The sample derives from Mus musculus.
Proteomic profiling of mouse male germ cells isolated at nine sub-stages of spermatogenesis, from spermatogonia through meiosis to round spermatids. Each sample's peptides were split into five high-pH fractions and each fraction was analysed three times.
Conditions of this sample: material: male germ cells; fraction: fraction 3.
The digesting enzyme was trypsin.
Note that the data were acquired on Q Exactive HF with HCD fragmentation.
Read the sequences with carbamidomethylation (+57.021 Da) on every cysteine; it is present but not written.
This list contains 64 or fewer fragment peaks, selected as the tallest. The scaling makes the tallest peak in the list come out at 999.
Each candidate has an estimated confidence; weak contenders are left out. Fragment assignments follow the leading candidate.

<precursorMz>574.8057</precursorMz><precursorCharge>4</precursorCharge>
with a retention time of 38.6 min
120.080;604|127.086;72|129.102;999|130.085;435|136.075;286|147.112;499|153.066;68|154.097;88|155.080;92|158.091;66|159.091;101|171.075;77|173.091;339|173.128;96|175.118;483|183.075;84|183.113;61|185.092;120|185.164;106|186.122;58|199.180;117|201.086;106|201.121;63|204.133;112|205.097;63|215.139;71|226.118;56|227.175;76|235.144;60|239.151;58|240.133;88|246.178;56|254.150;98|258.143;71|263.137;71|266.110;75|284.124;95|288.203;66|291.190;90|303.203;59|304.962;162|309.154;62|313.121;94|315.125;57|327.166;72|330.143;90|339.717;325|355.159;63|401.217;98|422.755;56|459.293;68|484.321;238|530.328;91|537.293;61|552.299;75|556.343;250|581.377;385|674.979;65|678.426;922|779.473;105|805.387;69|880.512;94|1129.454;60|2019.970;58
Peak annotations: 158.09 y1-NH3+, 173.09 a2+, 175.12 y1+, 183.08 b2-H2O+, 201.09 b2+, 284.12 b3-H2O+, 291.19 y5++, 339.72 y6++, 355.16 b4-H2O+, 484.32 y4+, 581.38 y5+, 678.43 y6+, 779.47 y7+, 880.51 y8+
ID: EATAQKPTASSGSTVTTPPPLVR - 0.90
Mods: none
Mass error: -5.8 ppm
Matched intensity: 34%
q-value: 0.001
Taxon: Mus musculus